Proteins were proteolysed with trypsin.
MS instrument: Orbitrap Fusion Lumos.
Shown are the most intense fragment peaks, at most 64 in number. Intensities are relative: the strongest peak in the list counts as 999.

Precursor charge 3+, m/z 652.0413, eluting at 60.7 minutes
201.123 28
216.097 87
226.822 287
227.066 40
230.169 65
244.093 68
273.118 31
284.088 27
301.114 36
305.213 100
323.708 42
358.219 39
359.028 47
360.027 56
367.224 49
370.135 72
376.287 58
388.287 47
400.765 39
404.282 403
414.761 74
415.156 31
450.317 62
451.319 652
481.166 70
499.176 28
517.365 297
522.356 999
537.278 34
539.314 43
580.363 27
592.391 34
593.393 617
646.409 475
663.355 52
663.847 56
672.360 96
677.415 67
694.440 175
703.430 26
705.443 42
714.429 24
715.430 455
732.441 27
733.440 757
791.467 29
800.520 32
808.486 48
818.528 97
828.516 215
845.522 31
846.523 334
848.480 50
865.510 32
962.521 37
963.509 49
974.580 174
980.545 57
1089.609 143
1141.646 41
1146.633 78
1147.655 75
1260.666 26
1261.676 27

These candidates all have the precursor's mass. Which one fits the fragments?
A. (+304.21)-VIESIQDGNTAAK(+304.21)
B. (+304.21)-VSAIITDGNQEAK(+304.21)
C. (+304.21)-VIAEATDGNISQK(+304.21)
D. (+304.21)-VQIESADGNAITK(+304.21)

Candidate A.

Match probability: 99%
Labelled peaks: internal SI at 201.123; internal NT at 216.097; internal QD at 244.093; internal GNT at 273.118; internal QDG at 301.114; cleaved tag at 305.213; a1 at 376.287; b1 at 404.282; internal QDGN at 415.156; y1 at 451.319; b2 at 517.365; y2 at 522.356; y3 at 593.393; b3 at 646.409; y4-17 at 677.415; y4 at 694.440; a4 at 705.443; b4-18 at 715.430; b4 at 733.440; y5 at 808.486; a5 at 818.528; b5-18 at 828.516; b5 at 846.523; y6-17 at 848.480; y6 at 865.510; y7-18 at 962.521; y7-17 at 963.509; b6 at 974.580; b7 at 1089.609; b8 at 1146.633; b9 at 1260.666; b9 M+1 at 1261.676